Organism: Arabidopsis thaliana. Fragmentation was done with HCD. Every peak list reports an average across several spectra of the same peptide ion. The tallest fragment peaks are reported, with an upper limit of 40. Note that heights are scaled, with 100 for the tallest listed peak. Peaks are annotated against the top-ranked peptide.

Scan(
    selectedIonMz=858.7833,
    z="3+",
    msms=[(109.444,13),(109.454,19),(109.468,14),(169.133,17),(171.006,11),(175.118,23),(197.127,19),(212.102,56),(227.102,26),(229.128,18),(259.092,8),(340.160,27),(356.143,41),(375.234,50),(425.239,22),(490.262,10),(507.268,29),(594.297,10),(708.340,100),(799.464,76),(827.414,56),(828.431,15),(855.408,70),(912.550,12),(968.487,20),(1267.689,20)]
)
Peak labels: int(PV-CO) at 169.133 | y1 at 175.118 | int(PV) at 197.127 | int(PN) at 212.102 | int(PE) at 227.102 | int(EE) at 259.092 | int(PNQ) at 340.160 | int(PEE) at 356.143 | y3 at 375.234 | int(PVID) at 425.239 | y4 at 490.262 | b2 at 507.268 | b3 at 594.297 | b4 at 708.340 | y7 at 799.464 | a5 at 827.414 | a5 M+1 at 828.431 | b5 at 855.408 | y8 at 912.550 | b6 at 968.487 | y11 at 1267.689
Proposed peptide: [iTRAQ8plex]-SDSNFIPNQPEEIPVIDLSR [very strong, 99%]
Modifications: an iTRAQ 8-plex tag on the N-terminus; Theoretical neutral mass: 2573.3280 Da; Intensity explained: 90%; Cleavages seen: 11 of 19